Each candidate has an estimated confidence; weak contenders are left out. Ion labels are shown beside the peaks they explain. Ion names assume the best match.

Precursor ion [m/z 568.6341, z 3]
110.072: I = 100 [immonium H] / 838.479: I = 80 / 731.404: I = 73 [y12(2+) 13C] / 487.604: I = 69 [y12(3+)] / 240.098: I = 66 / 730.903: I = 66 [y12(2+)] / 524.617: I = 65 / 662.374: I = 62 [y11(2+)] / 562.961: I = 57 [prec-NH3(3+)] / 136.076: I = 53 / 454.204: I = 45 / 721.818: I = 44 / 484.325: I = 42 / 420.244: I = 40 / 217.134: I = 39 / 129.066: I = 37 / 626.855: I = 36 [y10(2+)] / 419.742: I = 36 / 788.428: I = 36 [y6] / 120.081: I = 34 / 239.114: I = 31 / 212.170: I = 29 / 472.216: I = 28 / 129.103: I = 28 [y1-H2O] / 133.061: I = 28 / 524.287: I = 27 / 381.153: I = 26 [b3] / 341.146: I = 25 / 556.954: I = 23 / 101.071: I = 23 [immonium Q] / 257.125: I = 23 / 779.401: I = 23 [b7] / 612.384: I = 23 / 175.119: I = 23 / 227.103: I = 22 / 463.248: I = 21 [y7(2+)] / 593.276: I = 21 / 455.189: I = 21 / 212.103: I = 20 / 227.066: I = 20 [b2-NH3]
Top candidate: DQHATIIHNLREEK [0.90]
Monoisotopic mass: 1702.8751 Da; Error: +3.2 ppm; Bond coverage: 5 of 13; Source protein: Sarcoma antigen 1 (SAGE1, Q9NXZ1); Protein's organism: Homo sapiens; Residues whose order the peaks leave open: D1-Q2, T5-I7, N9-K14

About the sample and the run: The material is from Homo sapiens. Conditions of this sample: strain: U2OS; material: cells; method: Q Exactive HF; fraction: F3. The proteins were cleaved with trypsin. Frag. method: HCD.